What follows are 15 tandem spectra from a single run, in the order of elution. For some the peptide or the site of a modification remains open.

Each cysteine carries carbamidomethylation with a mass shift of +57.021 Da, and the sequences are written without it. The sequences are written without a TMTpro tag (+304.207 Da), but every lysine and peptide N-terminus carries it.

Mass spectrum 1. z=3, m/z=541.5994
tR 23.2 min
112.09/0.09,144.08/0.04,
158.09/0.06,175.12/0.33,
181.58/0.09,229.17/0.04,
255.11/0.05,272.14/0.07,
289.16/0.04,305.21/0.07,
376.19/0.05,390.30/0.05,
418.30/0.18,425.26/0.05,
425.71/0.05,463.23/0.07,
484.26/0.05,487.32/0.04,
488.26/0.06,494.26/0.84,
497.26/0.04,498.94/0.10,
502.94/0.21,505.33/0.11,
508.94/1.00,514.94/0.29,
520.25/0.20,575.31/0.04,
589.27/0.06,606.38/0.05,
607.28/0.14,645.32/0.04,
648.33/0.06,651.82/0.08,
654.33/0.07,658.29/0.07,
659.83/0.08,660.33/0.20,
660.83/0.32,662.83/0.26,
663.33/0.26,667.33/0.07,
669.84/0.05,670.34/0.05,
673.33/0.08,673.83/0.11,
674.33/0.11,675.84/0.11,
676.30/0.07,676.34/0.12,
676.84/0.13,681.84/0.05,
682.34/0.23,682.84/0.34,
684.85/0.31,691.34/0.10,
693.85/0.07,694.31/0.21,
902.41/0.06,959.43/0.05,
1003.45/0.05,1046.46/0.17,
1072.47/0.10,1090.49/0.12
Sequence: ISTS(+79.97)RSSGSSNR
P(correct): 0.75
Other possibilities: ISTSRS(+79.97)SGSSNR (confidence 0.15)
Localization is not certain.
Peak labels, taking the likeliest candidate:
508.94,precursor-H3PO4+++
175.12,y1+
694.31,y7+
520.25,y5+
418.30,b1+
607.28,y6+
505.33,b2+
112.09,immonium R-NH3
272.14,y2-NH3+
305.21,intact tag
676.30,y7-H2O+
463.23,y4+
589.27,y6-H2O+
158.09,y1-NH3+
390.30,a1+
376.19,y3+
425.71,y8++
606.38,b3+
289.16,y2+
487.32,b2-H2O+
575.31,b9-H3PO4++

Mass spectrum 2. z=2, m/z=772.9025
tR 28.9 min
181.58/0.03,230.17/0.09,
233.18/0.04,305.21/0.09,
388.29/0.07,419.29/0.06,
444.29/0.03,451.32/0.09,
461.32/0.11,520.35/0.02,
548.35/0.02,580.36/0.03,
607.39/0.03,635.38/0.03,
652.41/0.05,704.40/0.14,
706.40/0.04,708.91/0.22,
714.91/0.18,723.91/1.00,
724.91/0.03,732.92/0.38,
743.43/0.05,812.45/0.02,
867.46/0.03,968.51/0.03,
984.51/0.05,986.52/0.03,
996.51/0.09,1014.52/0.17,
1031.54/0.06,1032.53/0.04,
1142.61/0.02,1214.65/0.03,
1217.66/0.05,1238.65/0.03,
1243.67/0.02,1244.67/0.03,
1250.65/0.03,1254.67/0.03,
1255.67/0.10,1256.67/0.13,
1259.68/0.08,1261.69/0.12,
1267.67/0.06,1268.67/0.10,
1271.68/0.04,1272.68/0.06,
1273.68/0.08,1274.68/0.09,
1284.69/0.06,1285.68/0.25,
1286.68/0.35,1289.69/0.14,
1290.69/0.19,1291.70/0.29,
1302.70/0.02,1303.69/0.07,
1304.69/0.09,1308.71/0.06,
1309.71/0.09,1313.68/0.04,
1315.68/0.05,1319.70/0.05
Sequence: RSSS(+79.97)YEK
P(correct): 0.95
Calculated monoisotopic mass: 1543.7893 Da
Peak labels:
723.91,precursor-H3PO4++
704.40,b4-H3PO4+
461.32,b1+
305.21,intact tag
996.51,b6-H3PO4+
451.32,y1+
743.43,y3+
635.38,b3+
986.52,y6-H3PO4+
867.46,b5-H3PO4+
580.36,y2+
607.39,a3+
548.35,b2+
812.45,y4-H3PO4+
520.35,a2+

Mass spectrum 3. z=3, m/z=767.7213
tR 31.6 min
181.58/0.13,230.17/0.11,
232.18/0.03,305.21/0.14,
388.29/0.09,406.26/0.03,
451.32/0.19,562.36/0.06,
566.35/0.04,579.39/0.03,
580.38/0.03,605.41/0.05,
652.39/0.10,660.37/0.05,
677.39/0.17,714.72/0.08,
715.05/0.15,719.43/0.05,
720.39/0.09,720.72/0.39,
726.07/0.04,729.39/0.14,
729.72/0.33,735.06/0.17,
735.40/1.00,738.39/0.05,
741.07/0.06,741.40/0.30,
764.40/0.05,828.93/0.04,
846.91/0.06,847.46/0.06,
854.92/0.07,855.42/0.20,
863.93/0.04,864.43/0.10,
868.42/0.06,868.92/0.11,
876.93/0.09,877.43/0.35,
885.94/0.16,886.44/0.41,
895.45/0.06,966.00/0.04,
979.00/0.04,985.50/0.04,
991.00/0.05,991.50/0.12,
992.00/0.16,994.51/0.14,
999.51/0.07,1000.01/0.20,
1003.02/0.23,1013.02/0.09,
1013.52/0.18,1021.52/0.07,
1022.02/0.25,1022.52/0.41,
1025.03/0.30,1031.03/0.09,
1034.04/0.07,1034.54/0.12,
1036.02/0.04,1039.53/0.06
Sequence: TRDTS(+79.97)NNGVSRYDK
P(correct): 0.40
Other possibilities: TRDTSNNGVS(+79.97)RYDK (confidence 0.25); TRDT(+79.97)SNNGVSRYDK (confidence 0.20)
Localization is not certain.
Peak labels, taking the likeliest candidate:
451.32,y1+
735.06,precursor-H3PO4+++
677.39,b3+
305.21,intact tag
876.93,b13-H3PO4++
847.46,b5-H3PO4+
562.36,b2+
660.37,b3-NH3+
566.35,y2+
406.26,b1+

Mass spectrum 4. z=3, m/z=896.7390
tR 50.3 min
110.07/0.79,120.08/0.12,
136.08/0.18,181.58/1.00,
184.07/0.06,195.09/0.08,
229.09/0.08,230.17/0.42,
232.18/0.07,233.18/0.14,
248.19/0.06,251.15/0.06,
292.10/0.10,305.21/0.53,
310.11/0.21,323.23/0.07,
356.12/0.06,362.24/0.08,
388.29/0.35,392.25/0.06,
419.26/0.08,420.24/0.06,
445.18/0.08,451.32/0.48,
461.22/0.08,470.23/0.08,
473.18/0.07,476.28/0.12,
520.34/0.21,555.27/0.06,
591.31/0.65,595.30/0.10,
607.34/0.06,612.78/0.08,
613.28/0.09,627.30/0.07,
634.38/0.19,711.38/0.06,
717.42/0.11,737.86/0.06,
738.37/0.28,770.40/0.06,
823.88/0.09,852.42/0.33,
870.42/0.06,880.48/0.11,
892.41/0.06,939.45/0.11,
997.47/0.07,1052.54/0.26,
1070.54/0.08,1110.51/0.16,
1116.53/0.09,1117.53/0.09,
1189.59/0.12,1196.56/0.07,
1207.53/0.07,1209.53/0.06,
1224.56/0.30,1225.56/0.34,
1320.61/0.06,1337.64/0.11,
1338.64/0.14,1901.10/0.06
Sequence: GNDFNSGNNIHGDYM(+15.99)NS(+79.97)K
P(correct): 0.99
Calculated monoisotopic mass: 2687.1932 Da
Peak labels:
110.07,immonium H
591.31,b3+
305.21,intact tag
451.32,y1+
1225.56,b9+ M+1
852.42,b5+
1224.56,b9+
738.37,b4+
310.11,int(HGD)
520.34,y2-H3PO4+
634.38,y3-H3PO4+
136.08,immonium Y
1110.51,b8+
1338.64,b10+ M+1
120.08,immonium F
476.28,b2+
1337.64,b10+
939.45,b6+
823.88,b13++
1117.53,y7-H3PO4+ M+1
1116.53,y7-H3PO4+
195.09,int(HG)
229.09,int(NN)
362.24,b1+
1207.53,b9-NH3+
627.30,y8-H3PO4++
473.18,int(HGDY)
1196.56,a9+
251.15,int(IH)
1320.61,b10-NH3+
737.86,b11++

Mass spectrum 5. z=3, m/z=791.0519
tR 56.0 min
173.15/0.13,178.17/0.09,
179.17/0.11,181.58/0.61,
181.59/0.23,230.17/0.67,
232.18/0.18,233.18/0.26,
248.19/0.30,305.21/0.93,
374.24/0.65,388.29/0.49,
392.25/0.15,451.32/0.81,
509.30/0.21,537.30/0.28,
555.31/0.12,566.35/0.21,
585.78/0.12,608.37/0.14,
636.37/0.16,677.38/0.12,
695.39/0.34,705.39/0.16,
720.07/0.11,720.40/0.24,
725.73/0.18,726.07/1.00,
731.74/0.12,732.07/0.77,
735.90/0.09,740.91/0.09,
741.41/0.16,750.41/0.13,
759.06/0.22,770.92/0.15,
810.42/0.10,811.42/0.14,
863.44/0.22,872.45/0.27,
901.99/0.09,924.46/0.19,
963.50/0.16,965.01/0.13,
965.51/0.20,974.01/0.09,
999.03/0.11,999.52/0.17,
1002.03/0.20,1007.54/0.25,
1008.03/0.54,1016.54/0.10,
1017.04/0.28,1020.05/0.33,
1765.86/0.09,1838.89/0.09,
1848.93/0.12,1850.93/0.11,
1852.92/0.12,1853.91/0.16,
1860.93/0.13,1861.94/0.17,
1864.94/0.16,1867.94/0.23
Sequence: S(+79.97)YVS(+79.97)NKNDEDK
P(correct): 0.90
Calculated monoisotopic mass: 2370.1327 Da
Peak labels:
305.21,intact tag
451.32,y1+
695.39,y3+
537.30,b2-H3PO4+
566.35,y2+
924.46,y5+
636.37,b3-H3PO4+
677.38,y3-H2O+
810.42,y4+
735.90,y7++

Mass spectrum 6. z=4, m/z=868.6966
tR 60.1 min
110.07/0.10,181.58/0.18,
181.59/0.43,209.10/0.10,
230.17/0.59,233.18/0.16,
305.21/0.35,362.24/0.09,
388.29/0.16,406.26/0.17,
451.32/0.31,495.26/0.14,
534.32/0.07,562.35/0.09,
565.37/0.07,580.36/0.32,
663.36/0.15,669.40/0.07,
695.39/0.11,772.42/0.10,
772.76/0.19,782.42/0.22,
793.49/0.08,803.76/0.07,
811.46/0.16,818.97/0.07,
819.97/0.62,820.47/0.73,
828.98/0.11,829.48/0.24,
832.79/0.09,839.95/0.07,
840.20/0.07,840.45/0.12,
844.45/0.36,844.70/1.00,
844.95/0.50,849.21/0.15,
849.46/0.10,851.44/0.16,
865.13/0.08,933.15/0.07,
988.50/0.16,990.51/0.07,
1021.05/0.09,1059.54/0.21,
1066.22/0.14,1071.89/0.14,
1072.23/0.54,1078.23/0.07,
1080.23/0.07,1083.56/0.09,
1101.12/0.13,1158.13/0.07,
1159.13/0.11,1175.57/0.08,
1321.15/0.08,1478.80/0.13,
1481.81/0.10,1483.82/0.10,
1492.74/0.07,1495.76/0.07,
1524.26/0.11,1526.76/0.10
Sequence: TQELKEEGKEDDAHS(+79.97)SDEK
P(correct): 0.98
Calculated monoisotopic mass: 3470.7560 Da; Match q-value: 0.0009
Peak labels:
305.21,intact tag
580.36,y2+
451.32,y1+
782.42,y4+
1059.54,y7-H3PO4+
772.76,b12+++ M+1
406.26,b1+
851.44,y5-H3PO4+
988.50,y6-H3PO4+
663.36,b3+
695.39,y3+
110.07,immonium H
772.42,b12+++
562.35,y2-H2O+
1158.13,b12++
534.32,b2+
669.40,b6++

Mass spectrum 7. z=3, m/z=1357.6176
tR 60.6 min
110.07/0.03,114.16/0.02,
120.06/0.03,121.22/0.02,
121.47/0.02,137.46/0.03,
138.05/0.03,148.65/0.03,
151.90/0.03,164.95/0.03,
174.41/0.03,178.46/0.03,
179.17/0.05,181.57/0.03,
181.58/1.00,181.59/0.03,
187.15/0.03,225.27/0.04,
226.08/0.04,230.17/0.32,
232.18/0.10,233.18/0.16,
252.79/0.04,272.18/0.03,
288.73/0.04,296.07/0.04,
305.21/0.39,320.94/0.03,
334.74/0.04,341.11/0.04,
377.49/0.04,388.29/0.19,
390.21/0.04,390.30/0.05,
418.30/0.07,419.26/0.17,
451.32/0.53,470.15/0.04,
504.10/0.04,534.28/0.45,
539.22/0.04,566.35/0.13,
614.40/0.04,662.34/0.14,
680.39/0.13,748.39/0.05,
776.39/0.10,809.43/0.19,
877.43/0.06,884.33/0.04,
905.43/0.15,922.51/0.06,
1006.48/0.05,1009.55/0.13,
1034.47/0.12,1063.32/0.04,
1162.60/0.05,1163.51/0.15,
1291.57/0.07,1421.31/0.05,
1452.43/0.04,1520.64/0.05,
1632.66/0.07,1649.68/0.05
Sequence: NDQNEEEQNDEPTNKNS(+79.97)EEESIENDK
P(correct): 0.65
Other possibilities: NDQNEEEQNDEPT(+79.97)NKNSEEESIENDK (confidence 0.30)
Localization is not certain.
Peak labels, taking the likeliest candidate:
451.32,y1+
534.28,b2+
305.21,intact tag
809.43,y4+
419.26,b1+
1163.51,b7+
905.43,b5+
662.34,b3+
680.39,y3+
1009.55,y6+
566.35,y2+
1034.47,b6+
776.39,b4+
1632.66,b11-NH3+
1291.57,b8+
922.51,y5+
877.43,a5+
1520.64,b10+
1649.68,b11+
1162.60,y15-H3PO4++
748.39,a4+
1006.48,a6+

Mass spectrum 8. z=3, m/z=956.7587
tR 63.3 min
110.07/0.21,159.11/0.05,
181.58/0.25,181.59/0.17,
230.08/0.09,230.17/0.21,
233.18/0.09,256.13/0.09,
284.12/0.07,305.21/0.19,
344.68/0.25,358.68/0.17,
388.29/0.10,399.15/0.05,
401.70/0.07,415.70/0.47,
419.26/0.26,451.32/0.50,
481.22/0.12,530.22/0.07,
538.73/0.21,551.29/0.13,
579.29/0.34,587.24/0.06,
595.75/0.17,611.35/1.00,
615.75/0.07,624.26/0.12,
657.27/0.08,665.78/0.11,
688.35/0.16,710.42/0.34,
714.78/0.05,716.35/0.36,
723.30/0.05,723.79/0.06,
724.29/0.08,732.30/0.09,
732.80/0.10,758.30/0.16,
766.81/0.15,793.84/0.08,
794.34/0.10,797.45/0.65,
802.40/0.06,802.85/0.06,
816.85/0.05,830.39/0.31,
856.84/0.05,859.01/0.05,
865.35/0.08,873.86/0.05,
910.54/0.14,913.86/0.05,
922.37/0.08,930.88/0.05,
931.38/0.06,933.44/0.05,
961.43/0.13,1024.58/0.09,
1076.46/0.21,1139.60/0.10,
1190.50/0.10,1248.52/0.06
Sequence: NCHNMDNGT(+79.97)DSVDNLSVCK
P(correct): 0.75
Other possibilities: NCHNMDNGTDS(+79.97)VDNLSVCK (confidence 0.25)
Localization is not certain.
Peak labels, taking the likeliest candidate:
611.35,y2+
797.45,y4+
451.32,y1+
415.70,b4++
716.35,b3+
579.29,b2+
710.42,y3+
830.39,b4+
419.26,b1+
1076.46,b6+
538.73,b6++
110.07,immonium H
305.21,intact tag
358.68,b3++
595.75,b7++
688.35,a3+
766.81,b11-H3PO4++
910.54,y5+
551.29,a2+
961.43,b5+
624.26,b8++
481.22,b5++
665.78,b9-H3PO4++
1139.60,y7+
1190.50,b7+
1024.58,y6+
230.08,int(DN)
615.75,b8-NH3++
530.22,b6-NH3++
931.38,b14-H3PO4++ M+1
802.40,a4+
587.24,b7-NH3++
933.44,a5+
873.86,b13-H3PO4++
723.30,b10-H3PO4++
930.88,b14-H3PO4++

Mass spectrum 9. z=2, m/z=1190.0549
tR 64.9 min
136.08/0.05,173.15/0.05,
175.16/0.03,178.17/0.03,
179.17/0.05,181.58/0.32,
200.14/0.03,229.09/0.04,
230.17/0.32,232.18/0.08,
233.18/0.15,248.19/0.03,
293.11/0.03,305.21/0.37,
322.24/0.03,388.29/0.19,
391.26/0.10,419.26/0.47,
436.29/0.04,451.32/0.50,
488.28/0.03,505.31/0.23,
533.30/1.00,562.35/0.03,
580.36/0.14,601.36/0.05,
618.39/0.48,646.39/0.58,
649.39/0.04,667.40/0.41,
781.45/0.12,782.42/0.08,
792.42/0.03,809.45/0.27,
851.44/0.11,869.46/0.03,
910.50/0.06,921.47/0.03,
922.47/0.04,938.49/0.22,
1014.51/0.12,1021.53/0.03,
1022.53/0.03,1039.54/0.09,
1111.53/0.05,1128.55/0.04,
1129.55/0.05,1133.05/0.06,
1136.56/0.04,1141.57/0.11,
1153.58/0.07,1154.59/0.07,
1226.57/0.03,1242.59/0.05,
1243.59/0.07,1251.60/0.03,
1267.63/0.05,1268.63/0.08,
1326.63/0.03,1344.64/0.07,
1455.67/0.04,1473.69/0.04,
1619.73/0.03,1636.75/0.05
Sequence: NNIYETNNYS(+79.97)DSEK
P(correct): 0.99
Calculated monoisotopic mass: 2378.0924 Da
Peak labels:
533.30,b2+
646.39,b3+
451.32,y1+
618.39,a3+
419.26,b1+
667.40,y3+
305.21,intact tag
809.45,b4+
505.31,a2+
938.49,b5+
580.36,y2+
1014.51,y6-H3PO4+
781.45,a4+
851.44,y5-H3PO4+
391.26,a1+
1039.54,b6+
782.42,y4+
1154.59,b7+ M+1
1153.58,b7+
1243.59,y8-H3PO4+ M+1
910.50,a5+
136.08,immonium Y
1267.63,b8+
1242.59,y8-H3PO4+
1129.55,y7-H3PO4+ M+1
1128.55,y7-H3PO4+
229.09,int(NN)
649.39,y3-H2O+
1136.56,b7-NH3+
792.42,b4-NH3+
293.11,int(YE)
562.35,y2-H2O+
1022.53,b6-H2O+ M+1
921.47,b5-NH3+
1021.53,b6-H2O+

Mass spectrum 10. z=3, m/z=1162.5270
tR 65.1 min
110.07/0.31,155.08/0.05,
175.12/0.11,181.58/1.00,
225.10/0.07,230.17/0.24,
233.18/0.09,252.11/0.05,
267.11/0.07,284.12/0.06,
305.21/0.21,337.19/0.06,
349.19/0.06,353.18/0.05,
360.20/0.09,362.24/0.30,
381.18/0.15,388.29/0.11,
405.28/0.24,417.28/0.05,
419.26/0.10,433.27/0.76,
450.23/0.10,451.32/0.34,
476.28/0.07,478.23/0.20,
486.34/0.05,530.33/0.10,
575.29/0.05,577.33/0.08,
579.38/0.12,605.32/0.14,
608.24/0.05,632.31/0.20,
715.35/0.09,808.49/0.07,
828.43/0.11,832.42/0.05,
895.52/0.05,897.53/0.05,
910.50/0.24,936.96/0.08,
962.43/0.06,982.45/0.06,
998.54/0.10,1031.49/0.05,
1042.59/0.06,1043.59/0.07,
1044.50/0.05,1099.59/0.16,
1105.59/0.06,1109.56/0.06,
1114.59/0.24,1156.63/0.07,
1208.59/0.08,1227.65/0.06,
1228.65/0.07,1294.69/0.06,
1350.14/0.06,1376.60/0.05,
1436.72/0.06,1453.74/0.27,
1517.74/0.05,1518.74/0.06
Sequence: NGEM(+15.99)TEGS(+79.97)ESDVGELQEHNFSTQQK
P(correct): 0.55
Other possibilities: NGEM(+15.99)TEGSES(+79.97)DVGELQEHNFSTQQK (confidence 0.30); NGEM(+15.99)T(+79.97)EGSESDVGELQEHNFSTQQK (confidence 0.05)
Localization is not certain.
Peak labels, taking the likeliest candidate:
451.32,y1+
110.07,immonium H
305.21,intact tag
605.32,b3+
579.38,y2+
419.26,b1+
577.33,a3+
1156.63,y7+
476.28,b2+
808.49,y4+
1043.59,y6+ M+1
982.45,b6+
1042.59,y6+
895.52,y5+

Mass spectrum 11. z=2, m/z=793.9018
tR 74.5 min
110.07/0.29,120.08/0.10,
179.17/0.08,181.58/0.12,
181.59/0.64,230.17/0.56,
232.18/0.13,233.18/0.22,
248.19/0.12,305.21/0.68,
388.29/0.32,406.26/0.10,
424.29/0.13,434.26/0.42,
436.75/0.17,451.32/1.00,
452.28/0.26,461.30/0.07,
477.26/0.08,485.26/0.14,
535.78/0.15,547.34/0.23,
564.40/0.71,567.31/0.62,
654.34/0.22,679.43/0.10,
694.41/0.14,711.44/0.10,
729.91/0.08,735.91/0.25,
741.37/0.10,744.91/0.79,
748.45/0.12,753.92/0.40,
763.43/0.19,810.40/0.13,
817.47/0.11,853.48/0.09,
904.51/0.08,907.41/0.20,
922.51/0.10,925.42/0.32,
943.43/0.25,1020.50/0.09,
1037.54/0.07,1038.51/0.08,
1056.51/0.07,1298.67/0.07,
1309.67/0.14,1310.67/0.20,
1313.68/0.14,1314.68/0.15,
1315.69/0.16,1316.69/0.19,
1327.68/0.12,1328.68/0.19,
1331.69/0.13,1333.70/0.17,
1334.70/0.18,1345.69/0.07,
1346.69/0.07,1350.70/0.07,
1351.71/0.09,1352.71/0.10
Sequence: FDSSS(+79.97)DIK
P(correct): 0.98
Calculated monoisotopic mass: 1585.7886 Da; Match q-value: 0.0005
Peak labels:
451.32,y1+
744.91,precursor-H3PO4++
564.40,y2+
305.21,intact tag
567.31,b2+
925.42,b6-H3PO4+
452.28,b1+
654.34,b3+
810.40,b5-H3PO4+
424.29,a1+
748.45,y4-H3PO4+
120.08,immonium F
741.37,b4+
679.43,y3+
922.51,y6-H3PO4+
1020.50,y6+
1038.51,b7-H3PO4+
1037.54,y7-H3PO4+

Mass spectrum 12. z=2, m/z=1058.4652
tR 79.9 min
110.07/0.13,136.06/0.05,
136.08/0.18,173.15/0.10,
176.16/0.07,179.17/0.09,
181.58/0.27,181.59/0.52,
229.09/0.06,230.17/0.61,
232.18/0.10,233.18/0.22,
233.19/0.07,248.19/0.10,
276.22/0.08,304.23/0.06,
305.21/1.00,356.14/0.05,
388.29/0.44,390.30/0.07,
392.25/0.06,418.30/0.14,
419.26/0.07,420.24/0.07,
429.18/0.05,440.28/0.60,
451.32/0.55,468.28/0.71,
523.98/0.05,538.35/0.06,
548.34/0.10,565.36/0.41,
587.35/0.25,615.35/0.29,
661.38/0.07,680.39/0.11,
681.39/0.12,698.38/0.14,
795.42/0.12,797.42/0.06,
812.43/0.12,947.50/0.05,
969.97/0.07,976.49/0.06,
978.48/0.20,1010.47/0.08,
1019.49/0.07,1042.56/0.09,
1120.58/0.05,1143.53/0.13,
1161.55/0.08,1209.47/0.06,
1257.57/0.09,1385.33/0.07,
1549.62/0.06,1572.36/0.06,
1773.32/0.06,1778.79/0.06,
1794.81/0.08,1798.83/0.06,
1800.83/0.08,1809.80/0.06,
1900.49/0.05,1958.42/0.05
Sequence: YFM(+15.99)NYS(+79.97)DDDNK
P(correct): 0.65
Other possibilities: YFM(+15.99)NY(+79.97)SDDDNK (confidence 0.35)
Localization is not certain.
Peak labels, taking the likeliest candidate:
305.21,intact tag
468.28,b1+
440.28,a1+
451.32,y1+
565.36,y2+
615.35,b2+
587.35,a2+
136.08,immonium Y
698.38,b3-CH4SO+
812.43,b4-CH4SO+
795.42,y4+
680.39,y3+
548.34,y2-NH3+

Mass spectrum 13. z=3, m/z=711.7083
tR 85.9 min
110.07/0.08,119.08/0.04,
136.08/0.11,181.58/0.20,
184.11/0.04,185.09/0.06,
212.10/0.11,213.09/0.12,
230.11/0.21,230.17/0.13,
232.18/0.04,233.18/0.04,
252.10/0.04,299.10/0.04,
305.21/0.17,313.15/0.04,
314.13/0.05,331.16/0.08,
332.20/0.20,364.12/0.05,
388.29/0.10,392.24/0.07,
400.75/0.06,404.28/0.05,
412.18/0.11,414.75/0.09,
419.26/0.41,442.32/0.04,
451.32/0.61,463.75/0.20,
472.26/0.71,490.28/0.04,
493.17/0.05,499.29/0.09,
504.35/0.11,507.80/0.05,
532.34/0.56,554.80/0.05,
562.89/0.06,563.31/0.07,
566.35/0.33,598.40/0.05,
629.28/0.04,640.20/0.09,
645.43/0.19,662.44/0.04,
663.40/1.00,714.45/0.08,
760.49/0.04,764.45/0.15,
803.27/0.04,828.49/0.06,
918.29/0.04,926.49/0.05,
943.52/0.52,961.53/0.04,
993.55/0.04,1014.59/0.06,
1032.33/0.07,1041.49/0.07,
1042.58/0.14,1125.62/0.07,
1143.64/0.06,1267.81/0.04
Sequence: NILS(+79.97)NDVTQTPDK
P(correct): 0.99
Calculated monoisotopic mass: 2132.1012 Da; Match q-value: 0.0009
Peak labels:
663.40,y3+
451.32,y1+
532.34,b2+
943.52,b6-H3PO4+
419.26,b1+
566.35,y2+
230.11,int(TQ)
332.20,y3++
645.43,b3+
305.21,intact tag
764.45,y4+
1042.58,b7-H3PO4+
213.09,int(PD)
212.10,int(TQ-H2O)
504.35,a2+
331.16,int(TQT)
714.45,b4-H3PO4+
1041.49,b6+
185.09,int(PD-CO)
828.49,b5-H3PO4+
1143.64,b8-H3PO4+
314.13,int(TPD)
313.15,int(TQT-H2O)
993.55,y6+

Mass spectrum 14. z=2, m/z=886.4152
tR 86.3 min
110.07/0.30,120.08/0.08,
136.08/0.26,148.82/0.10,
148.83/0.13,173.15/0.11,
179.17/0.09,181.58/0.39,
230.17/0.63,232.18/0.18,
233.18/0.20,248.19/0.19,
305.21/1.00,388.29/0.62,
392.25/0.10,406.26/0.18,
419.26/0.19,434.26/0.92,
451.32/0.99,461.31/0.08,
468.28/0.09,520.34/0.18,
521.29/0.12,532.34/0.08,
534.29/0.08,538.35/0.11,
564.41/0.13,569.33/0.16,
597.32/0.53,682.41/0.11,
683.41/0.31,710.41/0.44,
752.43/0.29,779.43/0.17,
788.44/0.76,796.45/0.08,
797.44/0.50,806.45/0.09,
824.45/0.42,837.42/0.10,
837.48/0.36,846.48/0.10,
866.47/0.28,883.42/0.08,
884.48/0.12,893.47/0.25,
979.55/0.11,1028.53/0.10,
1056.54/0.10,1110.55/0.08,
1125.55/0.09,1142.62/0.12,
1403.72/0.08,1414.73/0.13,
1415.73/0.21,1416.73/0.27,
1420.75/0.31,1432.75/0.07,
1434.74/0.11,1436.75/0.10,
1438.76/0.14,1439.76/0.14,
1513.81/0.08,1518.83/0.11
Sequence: EYLNS(+79.97)YS(+79.97)K
P(correct): 0.98
Calculated monoisotopic mass: 1770.8128 Da
Peak labels:
305.21,intact tag
451.32,y1+
434.26,b1+
597.32,b2+
710.41,b3+
824.45,b4+
683.41,y3-H3PO4+
136.08,immonium Y
893.47,b5-H3PO4+
406.26,a1+
520.34,y2-H3PO4+
569.33,a2+
682.41,a3+
1056.54,b6-H3PO4+
837.42,precursor-H3PO4++
806.45,b4-H2O+
796.45,a4+

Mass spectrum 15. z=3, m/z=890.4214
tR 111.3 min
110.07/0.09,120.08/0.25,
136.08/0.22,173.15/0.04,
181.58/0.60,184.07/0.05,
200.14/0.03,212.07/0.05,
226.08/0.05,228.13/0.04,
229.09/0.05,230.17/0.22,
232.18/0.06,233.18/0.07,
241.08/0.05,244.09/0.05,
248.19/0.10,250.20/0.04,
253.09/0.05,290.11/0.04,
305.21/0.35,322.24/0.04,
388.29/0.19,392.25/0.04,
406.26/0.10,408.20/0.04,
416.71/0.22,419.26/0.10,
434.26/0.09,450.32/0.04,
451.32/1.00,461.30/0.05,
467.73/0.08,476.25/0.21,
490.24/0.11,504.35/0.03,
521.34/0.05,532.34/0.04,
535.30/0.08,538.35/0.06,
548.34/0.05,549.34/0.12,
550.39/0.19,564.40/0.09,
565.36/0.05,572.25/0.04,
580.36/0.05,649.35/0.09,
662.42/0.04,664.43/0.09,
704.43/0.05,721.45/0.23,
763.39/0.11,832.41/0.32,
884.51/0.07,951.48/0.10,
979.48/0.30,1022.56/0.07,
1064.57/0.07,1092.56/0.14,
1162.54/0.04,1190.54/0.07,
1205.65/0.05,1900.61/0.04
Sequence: TENNS(+79.97)FLLNNS(+79.97)SYGNVK
P(correct): 0.55
Other possibilities: TENNS(+79.97)FLLNNSS(+79.97)YGNVK (confidence 0.40)
Localization is not certain.
Peak labels, taking the likeliest candidate:
451.32,y1+
305.21,intact tag
832.41,b5-H3PO4+
979.48,b6-H3PO4+
120.08,immonium F
721.45,y4+
136.08,immonium Y
550.39,y2+
1092.56,b7-H3PO4+
763.39,b4+
406.26,b1+
664.43,y3+
649.35,b3+
535.30,b2+
884.51,y5+
1190.54,b7+
226.08,int(EN-H2O)
229.09,int(NN)
1205.65,b8-H3PO4+
244.09,int(EN)
704.43,y4-NH3+
228.13,int(LN)
1162.54,a7+
200.14,int(LN-CO)

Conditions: Sample: Plasmodium falciparum 3D7. Conditions of this sample: strain: 3D7; material: schizonts; treatment: compound 2 for 2 h then washout for 15 min; extract: phosphopeptides (SMOAC TiO2 and Fe-NTA), high pH reversed-phase fraction; tmt mix: PKG-GFP control, pkg T695A and pkg T695E lines (rapamycin treated), 3 biological x 2 technical replicates; fraction: 4. The proteins underwent trypsin digestion. Setup: Orbitrap Eclipse, HCD.